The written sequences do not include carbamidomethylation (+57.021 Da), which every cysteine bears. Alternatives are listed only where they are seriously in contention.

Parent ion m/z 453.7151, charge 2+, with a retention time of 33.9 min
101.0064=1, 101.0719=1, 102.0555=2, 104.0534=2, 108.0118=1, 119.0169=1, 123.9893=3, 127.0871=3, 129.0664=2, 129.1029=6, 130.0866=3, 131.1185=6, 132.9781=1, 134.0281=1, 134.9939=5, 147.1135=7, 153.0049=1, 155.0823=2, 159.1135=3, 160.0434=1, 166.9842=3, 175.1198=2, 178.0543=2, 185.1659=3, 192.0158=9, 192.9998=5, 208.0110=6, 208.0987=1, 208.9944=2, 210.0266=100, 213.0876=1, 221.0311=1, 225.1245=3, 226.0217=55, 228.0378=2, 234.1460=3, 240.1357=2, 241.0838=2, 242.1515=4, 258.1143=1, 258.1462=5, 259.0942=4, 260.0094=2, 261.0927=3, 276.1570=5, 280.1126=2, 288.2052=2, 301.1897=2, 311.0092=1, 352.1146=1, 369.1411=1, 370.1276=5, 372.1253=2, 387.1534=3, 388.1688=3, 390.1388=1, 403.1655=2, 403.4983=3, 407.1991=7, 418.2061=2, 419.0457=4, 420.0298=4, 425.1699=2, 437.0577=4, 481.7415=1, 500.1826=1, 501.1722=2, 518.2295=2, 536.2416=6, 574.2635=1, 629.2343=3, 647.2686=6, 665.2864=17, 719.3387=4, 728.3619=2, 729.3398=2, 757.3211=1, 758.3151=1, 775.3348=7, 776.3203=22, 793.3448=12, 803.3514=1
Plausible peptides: {"IQEEMEK": "99%"}
Precursor mass error: -0.9 ppm
Share of listed intensity explained: 30%
Bond coverage: 6 of 6
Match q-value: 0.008
From protein: Unconventional myosin-VI (MYO6, Q9UM54)
Protein positions: 929-935
Species: Homo sapiens
Neutral mass: 905.416 Da
Stretches of unproven order: none
Ion assignments:
immonium Q: 101.07
immonium E: 102.06
immonium M: 104.05
y1-H2O: 129.10
y1-NH3: 130.09
y1: 147.11
b2-NH3: 225.12
b2: 242.15
y2-H2O: 258.15
y2: 276.16
int QEE-H2O: 369.14
int EEM-H2O: 372.13
int QEE: 387.15
y6-H2O++: 388.17
int EEM: 390.14
y3: 407.20
y4-H2O: 518.23
y4: 536.24
y5-H2O: 647.27
y5: 665.29
y6-H2O: 775.33
y6-NH3: 776.32
y6: 793.34

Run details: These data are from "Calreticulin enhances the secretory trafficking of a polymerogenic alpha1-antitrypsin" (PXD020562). Origin (species): Homo sapiens. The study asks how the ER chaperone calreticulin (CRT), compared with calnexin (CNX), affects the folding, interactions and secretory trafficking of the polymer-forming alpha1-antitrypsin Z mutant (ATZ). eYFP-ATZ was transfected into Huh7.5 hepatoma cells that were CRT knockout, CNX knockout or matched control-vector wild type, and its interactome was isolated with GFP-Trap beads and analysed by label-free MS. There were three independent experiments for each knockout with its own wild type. The sample: strain: Huh7.5; material: hepatoma cells; treatment: transfected with eYFP-ATZ; extract: GFP-Trap pull-down of eYFP-ATZ. Enzyme used for proteolysis: trypsin. Ion dissociation was performed by HCD.